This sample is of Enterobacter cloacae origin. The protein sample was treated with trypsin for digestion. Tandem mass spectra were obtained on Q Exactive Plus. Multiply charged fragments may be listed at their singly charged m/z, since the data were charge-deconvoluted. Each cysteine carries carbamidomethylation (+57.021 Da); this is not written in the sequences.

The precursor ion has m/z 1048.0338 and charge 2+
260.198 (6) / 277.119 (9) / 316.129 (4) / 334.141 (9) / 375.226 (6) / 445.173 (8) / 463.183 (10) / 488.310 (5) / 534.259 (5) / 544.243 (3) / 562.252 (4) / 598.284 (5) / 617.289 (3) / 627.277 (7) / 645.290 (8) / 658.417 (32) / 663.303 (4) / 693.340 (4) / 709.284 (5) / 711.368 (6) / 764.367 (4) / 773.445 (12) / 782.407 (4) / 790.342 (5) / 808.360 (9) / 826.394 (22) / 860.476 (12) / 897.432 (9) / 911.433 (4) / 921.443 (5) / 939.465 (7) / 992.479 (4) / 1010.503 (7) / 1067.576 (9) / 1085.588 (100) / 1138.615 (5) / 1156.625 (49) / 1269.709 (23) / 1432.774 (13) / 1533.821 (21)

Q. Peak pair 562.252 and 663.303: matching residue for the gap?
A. Observed 101.051, residue mass 101.048, matched to threonine (T).

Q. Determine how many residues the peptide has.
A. 19 residues.

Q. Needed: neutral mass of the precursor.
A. In daltons, 2094.053, from (m/z − 1.00728) × 2.

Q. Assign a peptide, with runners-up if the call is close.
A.
* EGFEVTYLAPQSN(deam)GIIDLK (confidence 0.99)

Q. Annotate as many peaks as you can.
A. 260.198 y2, 277.119 internal FE, 316.129 b3-H2O, 334.141 b3, 375.226 y3, 445.173 b4-H2O, 463.183 b4, 488.310 y4, 534.259 a5, 544.243 b5-H2O, 562.252 b5, 598.284 internal PQSN(deam)GI, 645.290 b6-H2O, 658.417 y6, 663.303 b6, 773.445 y7, 808.360 b7-H2O, 860.476 y8, 921.443 b8-H2O, 992.479 b9-H2O, 1067.576 y10-H2O, 1085.588 y10, 1138.615 y11-H2O, 1156.625 y11, 1269.709 y12, 1432.774 y13, 1533.821 y14

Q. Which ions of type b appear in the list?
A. b3, b4, b5 and b6.

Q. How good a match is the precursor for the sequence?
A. Calc. m/z 1048.0333, error +0.5 ppm.

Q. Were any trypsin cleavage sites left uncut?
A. It has none.